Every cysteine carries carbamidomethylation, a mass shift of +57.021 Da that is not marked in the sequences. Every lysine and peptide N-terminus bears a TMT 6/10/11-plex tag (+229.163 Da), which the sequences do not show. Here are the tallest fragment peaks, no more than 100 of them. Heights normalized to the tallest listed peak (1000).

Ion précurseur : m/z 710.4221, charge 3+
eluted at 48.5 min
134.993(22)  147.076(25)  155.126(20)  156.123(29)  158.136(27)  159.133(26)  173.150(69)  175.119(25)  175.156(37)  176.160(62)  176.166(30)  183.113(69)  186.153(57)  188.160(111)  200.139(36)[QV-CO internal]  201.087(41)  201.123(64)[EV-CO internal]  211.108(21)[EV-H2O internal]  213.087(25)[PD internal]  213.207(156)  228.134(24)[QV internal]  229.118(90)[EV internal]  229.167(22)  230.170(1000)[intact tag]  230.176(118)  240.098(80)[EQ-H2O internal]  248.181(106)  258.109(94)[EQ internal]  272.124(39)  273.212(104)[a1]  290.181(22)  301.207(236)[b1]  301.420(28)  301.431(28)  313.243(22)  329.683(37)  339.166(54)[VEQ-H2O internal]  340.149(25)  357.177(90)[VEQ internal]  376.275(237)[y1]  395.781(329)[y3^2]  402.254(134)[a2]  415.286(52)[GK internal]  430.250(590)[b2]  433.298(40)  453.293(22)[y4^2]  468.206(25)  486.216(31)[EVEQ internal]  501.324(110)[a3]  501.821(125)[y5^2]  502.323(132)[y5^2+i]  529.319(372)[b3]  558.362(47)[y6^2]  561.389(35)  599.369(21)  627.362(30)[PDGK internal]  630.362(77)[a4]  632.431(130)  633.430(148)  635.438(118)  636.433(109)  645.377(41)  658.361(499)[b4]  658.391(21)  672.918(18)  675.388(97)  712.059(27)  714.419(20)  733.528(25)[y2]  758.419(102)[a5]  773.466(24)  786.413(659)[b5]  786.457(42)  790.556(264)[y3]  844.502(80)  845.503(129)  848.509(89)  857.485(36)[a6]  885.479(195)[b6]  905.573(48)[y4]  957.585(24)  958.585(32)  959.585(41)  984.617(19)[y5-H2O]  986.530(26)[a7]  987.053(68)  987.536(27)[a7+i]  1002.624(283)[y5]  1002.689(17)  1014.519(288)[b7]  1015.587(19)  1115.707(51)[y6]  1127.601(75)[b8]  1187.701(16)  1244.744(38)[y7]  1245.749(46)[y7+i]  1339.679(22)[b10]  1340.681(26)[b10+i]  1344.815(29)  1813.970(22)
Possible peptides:
1) AEVEQVELPDGKK	0.99
Formula: C86[13C]12H164N19[15N]3O29; Theoretical neutral mass: 2128.2348 Da; Error: +4.5 ppm; Intensity explained: 72%; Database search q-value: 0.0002; Organism: Mus musculus; Measured neutral mass: 2128.244 Da

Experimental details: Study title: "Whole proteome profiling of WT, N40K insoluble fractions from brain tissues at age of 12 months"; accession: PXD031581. Sample: Mus musculus. Recorded for this sample: run type: fraction series; material: hippocampus; time: 12 months of age; extract: RIPA-insoluble fraction (8 M urea, 2% SDS); tmt mix: wild type and N40K transgenic; fraction: 35. Digestion protease: trypsin. Note that the data were acquired on Q Exactive HF with HCD fragmentation.